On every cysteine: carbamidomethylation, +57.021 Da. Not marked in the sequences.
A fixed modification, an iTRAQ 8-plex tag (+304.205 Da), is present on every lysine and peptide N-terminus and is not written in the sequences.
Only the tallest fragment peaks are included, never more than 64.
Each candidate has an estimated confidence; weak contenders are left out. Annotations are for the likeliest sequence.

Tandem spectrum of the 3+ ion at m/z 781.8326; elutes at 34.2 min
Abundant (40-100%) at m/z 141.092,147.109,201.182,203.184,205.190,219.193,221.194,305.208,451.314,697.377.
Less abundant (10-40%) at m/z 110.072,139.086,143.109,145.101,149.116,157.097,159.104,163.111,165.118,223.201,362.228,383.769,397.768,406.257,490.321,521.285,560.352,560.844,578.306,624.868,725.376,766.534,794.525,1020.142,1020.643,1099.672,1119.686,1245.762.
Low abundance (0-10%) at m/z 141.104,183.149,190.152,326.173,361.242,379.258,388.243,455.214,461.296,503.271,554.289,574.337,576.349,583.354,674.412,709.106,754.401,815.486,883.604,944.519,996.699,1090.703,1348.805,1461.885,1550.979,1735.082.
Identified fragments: y1 = 451.314; whole tag = 305.208; b2 = 794.525; b1 = 362.228; b5²⁺ = 560.352; b2²⁺ = 397.768; b6²⁺ = 624.868; b5 = 1119.686; a2 = 766.534; b7²⁺ = 674.412; y2 = 883.604; y3 = 996.699
Match: GKPLDEVLKK
Conf.: 99%
Other possibilities: -
Modifications: only the fixed ones
Theoretical neutral mass: 2342.4972 Da
Precursor error: -9.1 ppm
Explained intensity: 20%
Cleavages seen: 7 of 9
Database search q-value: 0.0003
Neutral mass: 2342.476 Da
Order not shown by the fragments: P3-D5

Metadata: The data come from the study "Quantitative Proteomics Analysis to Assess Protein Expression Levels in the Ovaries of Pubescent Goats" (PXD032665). Derived from Capra hircus. The sample: strain: Anhui white goat; material: ovary; itraq mix: prepubertal and pubertal ovaries. Digestion enzyme: trypsin. MS instrument: Q Exactive HF.